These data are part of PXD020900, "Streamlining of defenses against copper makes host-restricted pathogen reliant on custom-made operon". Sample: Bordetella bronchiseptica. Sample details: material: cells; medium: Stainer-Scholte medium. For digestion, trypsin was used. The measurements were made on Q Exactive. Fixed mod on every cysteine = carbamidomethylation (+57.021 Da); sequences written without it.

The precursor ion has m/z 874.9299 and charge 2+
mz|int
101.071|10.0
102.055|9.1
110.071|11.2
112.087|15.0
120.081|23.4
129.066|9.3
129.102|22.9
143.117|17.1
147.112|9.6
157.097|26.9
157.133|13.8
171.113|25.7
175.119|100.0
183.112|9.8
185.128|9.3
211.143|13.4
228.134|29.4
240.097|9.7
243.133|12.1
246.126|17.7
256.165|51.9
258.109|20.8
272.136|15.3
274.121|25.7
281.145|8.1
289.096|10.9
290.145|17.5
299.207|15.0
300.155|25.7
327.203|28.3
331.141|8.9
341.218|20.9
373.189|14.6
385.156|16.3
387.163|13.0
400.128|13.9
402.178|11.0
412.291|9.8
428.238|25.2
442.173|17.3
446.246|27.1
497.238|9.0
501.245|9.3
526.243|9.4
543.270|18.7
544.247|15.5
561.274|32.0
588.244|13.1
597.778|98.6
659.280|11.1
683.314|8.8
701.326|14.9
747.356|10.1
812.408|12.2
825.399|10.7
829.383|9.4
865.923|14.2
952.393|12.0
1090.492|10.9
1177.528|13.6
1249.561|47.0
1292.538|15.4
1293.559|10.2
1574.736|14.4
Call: VGVALDSGGFAVDDRDR (0.99)
Modifications: none | Chemical formula: C73H117N23O27 | Calculated mass: 1747.8489 Da | Intensity explained: 65% | Bonds covered: 10 of 16 | Protein match: NlpB/DapX lipoprotein domain protein (L490_1485, A0ABR4RCK1) | Order taken from the database: L5-D6, S7-G9, F10-D13
Peak assignments: [(112.087, "immonium R-NH3"), (120.081, "immonium F"), (129.102, "a2"), (143.117, "int(VA-CO)"), (157.097, "b2"), (157.133, "int(AL-CO)"), (171.113, "int(VA)"), (175.119, "y1"), (185.128, "int(AL)"), (228.134, "int(GVA)"), (256.165, "b3"), (272.136, "y2-H2O"), (290.145, "y2"), (299.207, "a4"), (300.155, "int(ALD)"), (327.203, "b4"), (341.218, "int(GVAL)"), (387.163, "int(DDR)"), (428.238, "y3-H2O"), (446.246, "y3"), (497.238, "y8 2+"), (544.247, "y4-NH3"), (561.274, "y4"), (597.778, "y11 2+"), (659.280, "y5-NH3"), (747.356, "y14 2+"), (825.399, "y16 2+"), (829.383, "y7-NH3"), (865.923, "p-H2O 2+"), (1090.492, "y10-NH3"), (1177.528, "y11-NH3"), (1292.538, "y12-NH3"), (1574.736, "b16")]